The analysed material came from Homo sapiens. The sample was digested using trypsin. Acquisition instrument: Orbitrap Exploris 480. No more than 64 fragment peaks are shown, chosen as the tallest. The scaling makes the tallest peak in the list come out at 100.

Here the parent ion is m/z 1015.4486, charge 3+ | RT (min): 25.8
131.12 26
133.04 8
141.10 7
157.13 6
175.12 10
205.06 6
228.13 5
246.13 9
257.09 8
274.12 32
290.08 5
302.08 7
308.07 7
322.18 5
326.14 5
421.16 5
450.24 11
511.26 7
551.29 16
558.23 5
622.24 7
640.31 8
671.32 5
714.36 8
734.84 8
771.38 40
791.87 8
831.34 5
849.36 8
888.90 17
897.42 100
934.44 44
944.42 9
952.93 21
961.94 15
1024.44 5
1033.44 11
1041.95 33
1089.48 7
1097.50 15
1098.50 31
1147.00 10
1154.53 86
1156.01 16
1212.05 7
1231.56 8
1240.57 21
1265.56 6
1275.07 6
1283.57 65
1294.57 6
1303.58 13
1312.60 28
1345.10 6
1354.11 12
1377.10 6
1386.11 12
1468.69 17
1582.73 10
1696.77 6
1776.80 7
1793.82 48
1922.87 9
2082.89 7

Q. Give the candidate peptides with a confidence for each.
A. LC(cam)M(ox)GSGLNLC(cam)EPNNK(cam)EGYYGYTGAFR
P(correct): 0.90

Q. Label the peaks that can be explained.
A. {"133.04": "imm(C(cam))", "175.12": "y(1)+", "205.06": "int(M(ox)G)", "246.13": "a(2)+", "274.12": "b(2)+", "290.08": "int(C(cam)E)", "308.07": "int(C(cam)M(ox))", "421.16": "b(3)+", "450.24": "y(4)+", "511.26": "int(PNNK(cam))", "551.29": "y(5)+", "558.23": "b(6)-CH4SO+", "640.31": "int(PNNK(cam)E)", "671.32": "b(7)-CH4SO+", "714.36": "y(6)+", "734.84": "y(12)++", "771.38": "y(7)+", "791.87": "y(13)++", "831.34": "b(8)-H2O+", "849.36": "b(8)+", "888.90": "y(15)-NH3++", "897.42": "y(15)++", "934.44": "y(8)+", "952.93": "y(16)-H2O++", "961.94": "y(16)++", "1033.44": "y(17)-NH3++", "1041.95": "y(17)++", "1089.48": "y(18)-H2O++", "1097.50": "y(9)+", "1098.50": "y(18)++", "1147.00": "y(19)-NH3++", "1154.53": "y(10)+", "1212.05": "y(20)++", "1231.56": "y(21)-H2O++", "1240.57": "y(21)++", "1265.56": "y(11)-H2O+", "1275.07": "y(22)-H2O++", "1283.57": "y(11)+", "1303.58": "y(23)-H2O++", "1312.60": "y(23)++", "1354.11": "y(24)-CH4SO++", "1377.10": "y(24)-H2O++", "1386.11": "y(24)++", "1468.69": "y(12)+", "1582.73": "y(13)+", "1696.77": "y(14)+", "1776.80": "y(15)-NH3+", "1793.82": "y(15)+", "1922.87": "y(16)+", "2082.89": "y(17)+"}

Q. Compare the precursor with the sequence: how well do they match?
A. From the calculated m/z, 1015.4494, an error of -0.8 ppm follows.